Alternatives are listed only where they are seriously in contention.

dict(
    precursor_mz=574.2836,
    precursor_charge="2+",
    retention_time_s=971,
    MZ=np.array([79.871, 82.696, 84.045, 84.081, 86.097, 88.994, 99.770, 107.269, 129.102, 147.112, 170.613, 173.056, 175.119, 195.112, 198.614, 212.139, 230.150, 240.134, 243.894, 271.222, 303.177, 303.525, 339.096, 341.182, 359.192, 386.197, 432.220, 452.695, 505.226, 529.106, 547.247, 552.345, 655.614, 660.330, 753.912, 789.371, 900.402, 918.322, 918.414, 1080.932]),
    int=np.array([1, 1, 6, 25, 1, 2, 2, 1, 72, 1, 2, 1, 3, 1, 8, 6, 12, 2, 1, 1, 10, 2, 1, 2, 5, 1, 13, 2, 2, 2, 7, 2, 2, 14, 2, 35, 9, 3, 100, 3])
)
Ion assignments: 84.045 [imm(E-H2O)] | 84.081 [imm(K-NH3)] | 86.097 [imm(L/I)] | 175.119 [y1+] | 212.139 [b2-H2O+] | 230.150 [b2+] | 303.177 [y2+] | 341.182 [b3-H2O+] | 359.192 [b3+] | 432.220 [y3+] | 547.247 [y4+] | 660.330 [y5+] | 789.371 [y6+] | 900.402 [y7-H2O+] | 918.414 [y7+]
First choice: TKEELDEQR
Probability correct: 99%
Modifications: none; Chemical formula: C46H78N14O20; Calculated mass: 1146.5517 Da; Mass error: +0.8 ppm; Cleavages seen: 7 of 8; Protein: Phosphatidylinositol transfer protein (A0A3Q0KMP2); Species: Schistosoma mansoni; Observed mass: 1146.553 Da

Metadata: Species: Schistosoma mansoni. Conditions of this sample: material: esophageal fragment; time: adult, 45 days after mouse infection. Proteins were digested with trypsin.